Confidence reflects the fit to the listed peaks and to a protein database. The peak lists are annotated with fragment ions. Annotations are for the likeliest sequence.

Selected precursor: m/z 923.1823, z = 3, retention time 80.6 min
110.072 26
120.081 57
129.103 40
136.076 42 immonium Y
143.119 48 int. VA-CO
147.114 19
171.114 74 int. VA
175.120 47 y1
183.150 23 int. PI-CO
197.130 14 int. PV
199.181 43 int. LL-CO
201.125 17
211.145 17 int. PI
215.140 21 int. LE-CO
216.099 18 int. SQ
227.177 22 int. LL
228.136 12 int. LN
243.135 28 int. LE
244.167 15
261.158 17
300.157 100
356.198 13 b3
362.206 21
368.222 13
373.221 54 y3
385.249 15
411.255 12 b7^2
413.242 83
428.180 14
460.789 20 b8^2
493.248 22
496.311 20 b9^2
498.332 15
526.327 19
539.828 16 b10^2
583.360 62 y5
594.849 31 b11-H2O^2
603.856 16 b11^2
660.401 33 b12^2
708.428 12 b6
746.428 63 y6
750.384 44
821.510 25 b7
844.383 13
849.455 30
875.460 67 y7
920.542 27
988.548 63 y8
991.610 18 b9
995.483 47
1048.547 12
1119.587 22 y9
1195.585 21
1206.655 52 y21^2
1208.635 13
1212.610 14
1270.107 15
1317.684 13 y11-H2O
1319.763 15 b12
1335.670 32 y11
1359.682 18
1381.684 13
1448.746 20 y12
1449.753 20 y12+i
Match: QLNRPVIVASQLLESMIEYPIPTR
Probability: 0.90
Modified residues: none
Elemental formula: C124H207N33O36S
Error: +5.4 ppm
Neutral mass: 2766.525 Da
Order not fixed by the main ion series: Q1-N3, R4-V6, E14-S15, P20-I21, P22-T23

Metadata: Digestion: trypsin. Ion dissociation was performed by HCD.